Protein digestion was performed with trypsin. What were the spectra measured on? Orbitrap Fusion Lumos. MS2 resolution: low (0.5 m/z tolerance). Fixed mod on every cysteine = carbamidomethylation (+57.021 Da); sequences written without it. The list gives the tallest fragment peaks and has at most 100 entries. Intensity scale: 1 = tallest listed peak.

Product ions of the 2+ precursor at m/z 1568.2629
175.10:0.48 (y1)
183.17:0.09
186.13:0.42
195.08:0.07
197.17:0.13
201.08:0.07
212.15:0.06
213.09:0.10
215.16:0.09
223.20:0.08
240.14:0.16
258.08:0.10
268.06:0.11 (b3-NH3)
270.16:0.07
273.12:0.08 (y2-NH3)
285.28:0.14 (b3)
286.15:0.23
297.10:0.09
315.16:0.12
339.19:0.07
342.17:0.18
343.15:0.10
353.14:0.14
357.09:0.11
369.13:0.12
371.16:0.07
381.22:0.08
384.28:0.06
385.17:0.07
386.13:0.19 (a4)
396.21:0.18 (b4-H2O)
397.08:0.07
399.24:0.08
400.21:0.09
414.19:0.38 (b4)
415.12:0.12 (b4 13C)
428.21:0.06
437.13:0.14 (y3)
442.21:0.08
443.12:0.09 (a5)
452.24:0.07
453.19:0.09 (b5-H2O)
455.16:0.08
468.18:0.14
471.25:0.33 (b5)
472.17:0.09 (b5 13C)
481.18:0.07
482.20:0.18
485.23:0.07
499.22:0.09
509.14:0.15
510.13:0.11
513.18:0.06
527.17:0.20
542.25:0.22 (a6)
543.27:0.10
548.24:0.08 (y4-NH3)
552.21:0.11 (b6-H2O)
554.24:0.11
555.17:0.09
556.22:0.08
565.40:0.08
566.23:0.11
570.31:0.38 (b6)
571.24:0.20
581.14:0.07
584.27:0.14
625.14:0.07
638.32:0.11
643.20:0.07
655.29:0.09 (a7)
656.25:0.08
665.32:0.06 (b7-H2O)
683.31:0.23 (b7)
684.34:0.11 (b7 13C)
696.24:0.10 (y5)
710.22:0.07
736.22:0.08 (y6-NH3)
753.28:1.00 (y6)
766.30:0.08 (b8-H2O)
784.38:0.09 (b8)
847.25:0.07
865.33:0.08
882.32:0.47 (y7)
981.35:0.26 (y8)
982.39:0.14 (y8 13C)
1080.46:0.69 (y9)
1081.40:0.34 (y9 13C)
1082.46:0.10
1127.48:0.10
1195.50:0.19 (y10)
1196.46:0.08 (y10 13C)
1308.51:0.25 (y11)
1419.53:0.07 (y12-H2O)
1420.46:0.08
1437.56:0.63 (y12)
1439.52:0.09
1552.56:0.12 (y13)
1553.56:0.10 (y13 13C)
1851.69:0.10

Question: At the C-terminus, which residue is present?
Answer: Arginine, R.

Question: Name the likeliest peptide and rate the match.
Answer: {"VGKEGVITVEDGTGLQDELDVVEGMQFDR": 0.99}

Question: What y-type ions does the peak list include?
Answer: y1, y3, y5, y6, y7, y8, y9, y10, y11, y12 and y13.

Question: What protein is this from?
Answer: Chaperonin GroEL (groEL, P0A6F7), residues 169 to 197.

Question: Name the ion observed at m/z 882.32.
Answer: The signal at m/z 882.32 is annotated y7: the last 7 residues (EGMQFDR), charge 1+.